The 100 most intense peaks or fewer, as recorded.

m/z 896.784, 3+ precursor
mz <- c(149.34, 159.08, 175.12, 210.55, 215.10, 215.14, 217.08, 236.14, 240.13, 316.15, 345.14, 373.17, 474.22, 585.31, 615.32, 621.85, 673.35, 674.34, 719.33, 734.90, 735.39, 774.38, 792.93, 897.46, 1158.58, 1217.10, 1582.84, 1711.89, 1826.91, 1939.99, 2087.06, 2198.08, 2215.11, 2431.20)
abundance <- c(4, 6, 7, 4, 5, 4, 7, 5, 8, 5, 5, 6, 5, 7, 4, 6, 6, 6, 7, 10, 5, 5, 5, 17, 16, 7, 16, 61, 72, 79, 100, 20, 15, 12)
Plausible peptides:
1. GTVDTQFIDENPELFQLRPAQNR: confident, 99%
Monoisotopic mass: 2687.3303 Da
Bond coverage: 13 of 22
From protein: Pyruvate carboxylase, mitochondrial (PC, P11498)
Location: 474-496
Taxon: Homo sapiens
Observed mass: 2687.330 Da
Peptide ends: one end was not made by the enzyme
Matched peaks: b2 = 159.08, y1 = 175.12, int. VD = 215.10, int. DT = 217.08, b3-H2O = 240.13, int. TVD = 316.15, int. DTQ = 345.14, b4 = 373.17, b5 = 474.22, y5 = 585.31, y10^2 = 621.85, y12^2 = 734.90, y19^2 = 1158.58, y13 = 1582.84, y14 = 1711.89, y15 = 1826.91, y16 = 1939.99, y17 = 2087.06, y18-NH3 = 2198.08, y18 = 2215.11, y20 = 2431.20

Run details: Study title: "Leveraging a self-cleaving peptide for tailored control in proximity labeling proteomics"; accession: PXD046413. The sample derives from Homo sapiens. Recorded for this sample: material: cells; extract: streptavidin pull-down of biotinylated proteins. Digestion of the proteins employed trypsin. For these measurements the instrument was Q Exactive HF. Processing: isotope clusters collapsed and converted to charge 1; other peaks left as measured.